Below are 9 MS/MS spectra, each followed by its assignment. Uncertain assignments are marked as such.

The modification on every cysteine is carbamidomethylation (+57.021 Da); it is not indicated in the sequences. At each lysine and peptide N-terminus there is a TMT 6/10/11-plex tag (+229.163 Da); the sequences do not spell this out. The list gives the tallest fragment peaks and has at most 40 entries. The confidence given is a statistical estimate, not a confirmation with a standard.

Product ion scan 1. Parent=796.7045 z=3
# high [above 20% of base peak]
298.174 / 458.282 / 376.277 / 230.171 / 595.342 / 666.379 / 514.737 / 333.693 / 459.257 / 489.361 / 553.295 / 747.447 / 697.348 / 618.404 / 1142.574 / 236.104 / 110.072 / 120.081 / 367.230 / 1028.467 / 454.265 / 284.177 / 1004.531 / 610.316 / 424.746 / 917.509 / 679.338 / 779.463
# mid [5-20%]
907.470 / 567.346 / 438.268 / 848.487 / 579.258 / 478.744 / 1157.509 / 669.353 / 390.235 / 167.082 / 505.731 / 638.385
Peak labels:
imm(H): 110.07
cleaved tag: 230.17
b3++: 298.17
b4++: 333.69
y1: 376.28
b5++: 390.24
b6-H3PO4++: 424.75
b2: 458.28
y2: 489.36
a3: 567.35
b3: 595.34
y3: 618.40
a4: 638.39
b4: 666.38
y4: 747.45
b5: 779.46
b6-H3PO4: 848.49
y5: 907.47
y6: 1004.53
Match: LDHALS(+79.97)S(+79.97)PSSPCEEIK (40%); or LDHALS(+79.97)SPSS(+79.97)PCEEIK (30%); or LDHALSS(+79.97)PSS(+79.97)PCEEIK (15%); or LDHALS(+79.97)SPS(+79.97)SPCEEIK (10%)
Source protein: Phytanoyl-CoA hydroxylase-interacting protein-like (Phyhipl, Q8BGT8)

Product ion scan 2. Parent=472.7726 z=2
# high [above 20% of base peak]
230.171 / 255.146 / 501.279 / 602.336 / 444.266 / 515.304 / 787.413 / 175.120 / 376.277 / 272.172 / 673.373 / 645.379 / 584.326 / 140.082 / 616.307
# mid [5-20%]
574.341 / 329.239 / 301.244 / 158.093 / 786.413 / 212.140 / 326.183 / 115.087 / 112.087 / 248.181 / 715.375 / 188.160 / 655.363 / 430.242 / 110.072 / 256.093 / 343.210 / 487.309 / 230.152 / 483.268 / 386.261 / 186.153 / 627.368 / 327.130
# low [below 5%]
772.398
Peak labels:
imm(R-NH3): 112.09
y1-NH3: 158.09
y1: 175.12
cleaved tag: 230.17
y2-NH3: 255.15
y2: 272.17
a1: 301.24
y3-NH3: 326.18
b1: 329.24
y3: 343.21
y4: 430.24
b2: 444.27
y5-H2O: 483.27
a3: 487.31
y5: 501.28
b3: 515.30
a4: 574.34
b4-H2O: 584.33
b4: 602.34
y6: 616.31
a5: 645.38
b5-H2O: 655.36
b5: 673.37
Match: VN(+0.98)ASAPR (99%)
Molecular formula: C37[13C]4H70N11[15N]O13 | Calculated monoisotopic mass: 943.5290 Da | Explained intensity: 79% | Backbone bonds with an ion: 6 of 6 | Source protein: Amyloid beta precursor like protein 1 (Aplp1, Q03157)

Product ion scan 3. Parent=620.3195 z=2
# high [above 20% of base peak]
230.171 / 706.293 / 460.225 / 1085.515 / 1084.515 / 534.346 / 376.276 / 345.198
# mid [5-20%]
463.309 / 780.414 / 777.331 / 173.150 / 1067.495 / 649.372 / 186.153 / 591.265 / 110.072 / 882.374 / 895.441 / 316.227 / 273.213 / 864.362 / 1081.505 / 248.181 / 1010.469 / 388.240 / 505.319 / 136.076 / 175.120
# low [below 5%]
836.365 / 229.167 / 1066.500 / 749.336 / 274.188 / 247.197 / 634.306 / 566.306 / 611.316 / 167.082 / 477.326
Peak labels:
cleaved tag: 230.17
b1: 345.20
y1: 376.28
b2: 460.23
y2: 463.31
y3: 534.35
b3: 591.27
parent-H2O++: 611.32
y4: 649.37
b4: 706.29
a5: 749.34
b5: 777.33
y5: 780.41
a6: 836.37
b6: 864.36
y6: 895.44
Match: N(+0.98)DMN(+0.98)ASK (99%)
Molecular formula: C45[13C]8H88N10[15N]2O19S | Calculated monoisotopic mass: 1238.6218 Da | Explained intensity: 63% | Backbone bonds with an ion: 6 of 6 | Source protein: H(+)/Cl(-) exchange transporter 3 (Clcn3, P51791)

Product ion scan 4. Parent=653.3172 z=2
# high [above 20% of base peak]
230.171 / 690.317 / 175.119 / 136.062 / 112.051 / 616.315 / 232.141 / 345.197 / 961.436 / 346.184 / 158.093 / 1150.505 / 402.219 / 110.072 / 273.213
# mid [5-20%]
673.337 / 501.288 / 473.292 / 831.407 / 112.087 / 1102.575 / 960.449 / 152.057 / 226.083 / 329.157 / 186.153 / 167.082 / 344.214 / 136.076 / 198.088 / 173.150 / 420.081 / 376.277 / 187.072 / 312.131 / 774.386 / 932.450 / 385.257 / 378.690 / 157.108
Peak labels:
imm(R-NH3): 112.09
y1-H2O: 157.11
y1-NH3: 158.09
y1: 175.12
int GE: 187.07
cleaved tag: 230.17
y2: 232.14
y3-NH3: 329.16
b1: 345.20
y3: 346.18
b2: 402.22
a3: 473.29
b3: 501.29
b4: 616.32
b5: 673.34
y7: 690.32
b6: 774.39
b7: 831.41
a8: 932.45
b8: 960.45
y10: 961.44
Match: N(+0.98)GVN(+0.98)GTGENGR (99%)
Molecular formula: C48[13C]4H85N16[15N]O22 | Calculated monoisotopic mass: 1304.6160 Da | Explained intensity: 66% | Backbone bonds with an ion: 10 of 10 | Source protein: Integrin beta-1 (Itgb1, P09055)

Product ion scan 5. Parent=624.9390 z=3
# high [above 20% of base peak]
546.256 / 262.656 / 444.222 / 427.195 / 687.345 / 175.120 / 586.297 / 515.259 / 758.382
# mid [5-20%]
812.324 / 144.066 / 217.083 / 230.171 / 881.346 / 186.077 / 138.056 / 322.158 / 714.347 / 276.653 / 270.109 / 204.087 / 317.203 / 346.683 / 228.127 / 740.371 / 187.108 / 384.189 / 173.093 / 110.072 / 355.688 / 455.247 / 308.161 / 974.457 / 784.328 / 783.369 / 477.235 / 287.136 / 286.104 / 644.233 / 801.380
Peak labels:
int AT: 173.09
y1: 175.12
int SE: 217.08
cleaved tag: 230.17
int PGD: 270.11
b1: 317.20
y4-NH3: 427.20
y4: 444.22
b2: 477.24
y5: 515.26
b3-H3PO4: 546.26
y6: 586.30
b3: 644.23
y7: 687.35
b5-H3PO4: 714.35
y8-H2O: 740.37
y8: 758.38
a5: 784.33
b6-H3PO4: 801.38
b5: 812.32
b6-H2O: 881.35
y10: 974.46
Match: SCS(+79.97)PASSEATAAPGDR (99%)
Molecular formula: C68[13C]4H119N21[15N]O32PS | Calculated monoisotopic mass: 1871.7924 Da | Explained intensity: 68% | Backbone bonds with an ion: 11 of 15 | Source protein: Motor neuron and pancreas homeobox protein 1 (Mnx1, Q9QZW9)

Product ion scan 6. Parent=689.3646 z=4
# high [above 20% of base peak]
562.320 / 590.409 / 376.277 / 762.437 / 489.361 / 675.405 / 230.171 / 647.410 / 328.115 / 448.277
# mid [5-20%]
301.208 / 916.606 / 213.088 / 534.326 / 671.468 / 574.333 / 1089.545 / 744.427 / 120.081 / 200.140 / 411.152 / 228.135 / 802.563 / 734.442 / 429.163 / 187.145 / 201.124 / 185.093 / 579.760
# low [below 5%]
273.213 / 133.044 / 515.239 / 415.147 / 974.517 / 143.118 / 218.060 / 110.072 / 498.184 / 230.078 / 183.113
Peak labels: no ion series assigned
Match: not identified

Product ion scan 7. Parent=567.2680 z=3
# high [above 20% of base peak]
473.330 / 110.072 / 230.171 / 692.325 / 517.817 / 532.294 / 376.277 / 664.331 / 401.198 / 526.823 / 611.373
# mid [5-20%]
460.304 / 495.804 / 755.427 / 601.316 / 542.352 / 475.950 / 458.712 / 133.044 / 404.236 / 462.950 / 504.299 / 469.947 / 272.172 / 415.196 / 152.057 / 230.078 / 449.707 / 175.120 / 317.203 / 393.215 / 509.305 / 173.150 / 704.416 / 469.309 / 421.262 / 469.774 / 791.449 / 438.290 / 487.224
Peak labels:
imm(H): 110.07
imm(C(cam)): 133.04
cleaved tag: 230.17
b1: 317.20
y1: 376.28
b2: 404.24
b5++: 415.20
b6-H2O++: 449.71
b6++: 458.71
y2: 473.33
b7++: 487.22
a3: 504.30
b3: 532.29
y3-H3PO4: 542.35
a4: 664.33
b4: 692.33
Match: SSQCHSGSS(+79.97)PK (85%); or SSQCHS(+79.97)GSSPK (10%)
Molecular formula: C60[13C]8H113N18[15N]2O26PS | Calculated monoisotopic mass: 1698.7802 Da | Explained intensity: 62% | Backbone bonds with an ion: 9 of 10 | Source protein: NF-kappa-B-repressing factor (Nkrf, Q8BY02)

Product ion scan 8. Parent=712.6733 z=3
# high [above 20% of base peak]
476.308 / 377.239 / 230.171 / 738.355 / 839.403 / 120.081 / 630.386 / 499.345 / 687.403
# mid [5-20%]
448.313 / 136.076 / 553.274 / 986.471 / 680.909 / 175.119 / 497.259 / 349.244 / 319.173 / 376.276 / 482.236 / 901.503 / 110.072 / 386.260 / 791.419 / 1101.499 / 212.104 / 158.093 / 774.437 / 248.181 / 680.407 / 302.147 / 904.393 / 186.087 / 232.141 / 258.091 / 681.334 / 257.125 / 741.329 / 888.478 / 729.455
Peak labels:
imm(F): 120.08
imm(Y): 136.08
y1-NH3: 158.09
y1: 175.12
int GQ: 186.09
int PN: 212.10
cleaved tag: 230.17
y2: 232.14
int GQA: 257.13
y3-NH3: 302.15
y3: 319.17
a1: 349.24
b1: 377.24
a2: 448.31
b2: 476.31
y4: 482.24
y5: 553.27
y6: 681.33
b4: 687.40
y7: 738.36
b5: 774.44
y8: 839.40
b6: 888.48
y9: 986.47
y10: 1101.50
Match: FVPNSNM(+15.99)N(+0.98)FTGQAYSGR (99%)
Molecular formula: C90[13C]4H139N24[15N]O30S | Calculated monoisotopic mass: 2134.9945 Da | Explained intensity: 75% | Backbone bonds with an ion: 15 of 16 | Source protein: Cell adhesion molecule CEACAM1 (Ceacam1, P31809)

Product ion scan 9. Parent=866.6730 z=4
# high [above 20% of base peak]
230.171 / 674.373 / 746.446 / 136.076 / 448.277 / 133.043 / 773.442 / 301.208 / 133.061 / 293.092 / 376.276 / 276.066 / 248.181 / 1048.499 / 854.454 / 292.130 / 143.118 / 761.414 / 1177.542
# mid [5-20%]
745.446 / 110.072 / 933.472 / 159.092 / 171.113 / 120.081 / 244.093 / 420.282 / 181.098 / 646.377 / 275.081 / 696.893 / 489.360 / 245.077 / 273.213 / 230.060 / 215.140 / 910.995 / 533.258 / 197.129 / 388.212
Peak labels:
imm(F): 120.08
imm(C(cam)): 133.04
imm(W): 159.09
cleaved tag: 230.17
int N(+0.98)E: 245.08
a1: 273.21
int CN(+0.98): 276.07
b1: 301.21
y1: 376.28
a2: 420.28
b2: 448.28
y2: 489.36
a4: 646.38
b4: 674.37
y7++: 696.89
a5: 745.45
y4: 746.45
y8++: 761.41
b5: 773.44
y9++: 854.45
y10++: 911.00
b6: 933.47
b7: 1048.50
b8: 1177.54
Match: AFPEVCN(+0.98)ETM(+15.99)M(+15.99)ALWEECKPCLK (90%)
Molecular formula: C142[13C]12H242N31[15N]3O45S5 | Calculated monoisotopic mass: 3462.6611 Da | Explained intensity: 70% | Backbone bonds with an ion: 14 of 21 | Source protein: Clusterin (Clu, Q06890)

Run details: The sample material stems from Mus musculus. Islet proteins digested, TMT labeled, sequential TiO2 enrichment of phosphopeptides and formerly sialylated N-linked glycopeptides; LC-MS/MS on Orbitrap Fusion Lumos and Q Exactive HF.